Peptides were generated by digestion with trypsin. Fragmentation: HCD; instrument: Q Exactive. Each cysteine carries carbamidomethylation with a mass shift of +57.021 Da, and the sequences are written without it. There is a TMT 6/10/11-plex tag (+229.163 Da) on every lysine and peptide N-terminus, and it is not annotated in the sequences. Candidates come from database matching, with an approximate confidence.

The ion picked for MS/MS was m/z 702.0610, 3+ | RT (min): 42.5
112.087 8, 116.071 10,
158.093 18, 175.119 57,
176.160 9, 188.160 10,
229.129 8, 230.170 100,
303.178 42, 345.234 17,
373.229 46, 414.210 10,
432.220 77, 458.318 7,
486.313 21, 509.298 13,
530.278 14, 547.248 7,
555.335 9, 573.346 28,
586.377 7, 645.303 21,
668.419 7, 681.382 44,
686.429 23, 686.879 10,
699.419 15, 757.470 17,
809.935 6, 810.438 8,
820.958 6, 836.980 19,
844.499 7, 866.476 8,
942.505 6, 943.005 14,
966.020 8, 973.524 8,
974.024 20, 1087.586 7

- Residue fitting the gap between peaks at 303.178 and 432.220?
  Gap: 129.042 | Match: glutamate (E) | Residue mass: 129.043

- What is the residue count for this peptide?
  15 residues.

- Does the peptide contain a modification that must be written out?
  Yes, as follows: methylation on E1.

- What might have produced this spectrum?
  E(+14.02)LSLASNELKDEGAR (confidence 90%)

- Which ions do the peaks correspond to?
  m/z 175.119: y1
m/z 303.178: y3
m/z 432.220: y4
m/z 547.248: y5
m/z 509.298: y7^2+
m/z 809.935: y13^2+
m/z 866.476: y14^2+
m/z 373.229: b1
m/z 486.313: b2
m/z 573.346: b3
m/z 686.429: b4
m/z 757.470: b5
m/z 844.499: b6
m/z 1087.586: b8
m/z 836.980: b11^2+
m/z 158.093: y1-NH3
m/z 229.129: y2-NH3
m/z 414.210: y4-H2O
m/z 555.335: b3-H2O
m/z 668.419: b4-H2O
m/z 345.234: a1
m/z 458.318: a2
m/z 586.377: LKD internal
m/z 112.087: Imm-R-NH3
m/z 230.170: intact tag
m/z 810.438: y13^2+ iso1

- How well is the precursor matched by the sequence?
  Calculation gives m/z 702.0599, hence an error of +1.6 ppm.

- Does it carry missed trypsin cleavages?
  1 found, after K10.

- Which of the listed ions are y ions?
  y1, y3, y4, y5, y7, y13 and y14.